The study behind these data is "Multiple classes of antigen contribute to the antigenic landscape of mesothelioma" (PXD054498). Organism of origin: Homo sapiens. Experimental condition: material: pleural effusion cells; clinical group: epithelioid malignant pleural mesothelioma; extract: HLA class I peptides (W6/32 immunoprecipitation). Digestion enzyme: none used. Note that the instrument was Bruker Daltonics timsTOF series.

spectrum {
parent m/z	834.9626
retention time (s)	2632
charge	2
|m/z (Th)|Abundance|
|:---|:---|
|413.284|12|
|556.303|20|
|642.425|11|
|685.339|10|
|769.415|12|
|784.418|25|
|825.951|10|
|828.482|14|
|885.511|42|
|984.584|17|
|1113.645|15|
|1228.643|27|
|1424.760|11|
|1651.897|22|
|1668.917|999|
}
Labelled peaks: y6 (642.425) | y8 +GE (828.482) | y9 +G (885.511) | y10 +V (984.584) | y11 +E (1113.645) | y12 +D (1228.643) | b5 (556.303) | b6 +E (685.339) | b7 +V (784.418) | b14 (1424.760) | b15++ +L (769.415) | precursor-H2O++ (825.951) | precursor (1668.917)
Possible identities:
1) KVNVDEVGGEALGRLL | 0.99
Modifications: none
Elemental formula: C72H125N21O24
Intensity explained: 97%
Bonds covered: 8 of 15
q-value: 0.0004
From protein: Hemoglobin subunit beta (HBB, P68871)
Position in protein: 18-33
Order not fixed by the main ion series: K1-V4, G9-E10, A11-R14